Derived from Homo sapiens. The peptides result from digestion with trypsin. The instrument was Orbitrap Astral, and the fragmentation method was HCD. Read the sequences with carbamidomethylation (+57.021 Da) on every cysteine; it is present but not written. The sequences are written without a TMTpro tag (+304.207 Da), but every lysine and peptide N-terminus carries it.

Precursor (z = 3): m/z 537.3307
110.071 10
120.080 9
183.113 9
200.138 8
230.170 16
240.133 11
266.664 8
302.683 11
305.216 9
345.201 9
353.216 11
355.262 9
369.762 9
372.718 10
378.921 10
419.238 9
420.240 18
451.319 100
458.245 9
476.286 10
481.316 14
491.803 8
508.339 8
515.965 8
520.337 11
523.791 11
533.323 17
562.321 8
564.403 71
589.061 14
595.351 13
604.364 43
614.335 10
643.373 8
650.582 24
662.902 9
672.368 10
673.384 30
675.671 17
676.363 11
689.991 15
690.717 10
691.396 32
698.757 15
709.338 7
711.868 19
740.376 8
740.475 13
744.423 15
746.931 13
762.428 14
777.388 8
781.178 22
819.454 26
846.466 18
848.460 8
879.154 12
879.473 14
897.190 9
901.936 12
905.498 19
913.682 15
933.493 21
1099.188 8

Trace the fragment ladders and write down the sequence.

For the precursor at m/z 537.3307 in charge state 3+, the neutral mass is 1608.970 Da.

b series from the N-terminal end, starting value H+ (1.007):
b1 420.240: +419.233 = D with the terminal +304.21
b2 533.323: +113.083 = L/I
b3 604.364: +71.041 = A
b4 691.396: +87.032 = S
b5 762.428: +71.032 = A
b6 819.454: +57.026 = G
b7 933.493: +114.039 = N
Whole peptide (MH+, less water) minus the last b ion: 658.47 = a stretch of undetermined residues

Result: DLASAGN[658.47], incomplete where a mass is shown. Leu and Ile weigh the same, so both are written L.

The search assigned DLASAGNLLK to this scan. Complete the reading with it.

Gap 658.47 -> LLK(tmtpro) (658.470)
Total: 1608.970 Da calculated, 1608.970 Da from the precursor.

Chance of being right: 99%
Assigned peaks: 305.216 = cleaved tag | 420.240 = b1 | 451.319 = y1 | 533.323 = b2 | 564.403 = y2 | 604.364 = b3 | 673.384 = b4-H2O | 691.396 = b4 | 744.423 = b5-H2O | 762.428 = b5 | 819.454 = b6 | 905.498 = a7 | 933.493 = b7